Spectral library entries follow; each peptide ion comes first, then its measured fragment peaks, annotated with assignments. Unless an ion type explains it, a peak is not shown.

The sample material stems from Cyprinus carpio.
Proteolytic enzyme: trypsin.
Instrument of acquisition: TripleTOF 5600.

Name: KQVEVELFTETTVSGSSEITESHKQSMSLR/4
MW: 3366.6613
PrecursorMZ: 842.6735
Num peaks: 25
375.236 12 y3
456.246 12 internal QVEV
485.276 14 b4
529.279 12 b9-NH3(2+)
584.339 25 b5
694.360 27 b12-H2O(2+)
708.867 12 y12(2+)
713.379 35 b6
816.898 12 y14(2+)
826.456 56 b7
849.466 21 y7
860.423 28 y15(2+)
888.924 46 y16(2+)
973.532 18 b8
981.977 47 y18(2+)
986.521 19 y8
1033.010 15 b19(2+)
1055.546 12 y9-H2O
1073.555 41 y9
1083.025 27 y20(2+)
1185.623 12 b10-H2O
1203.627 21 b10
1303.636 62 y11
1416.747 12 y12
1863.885 100 y17
Confidence: 99%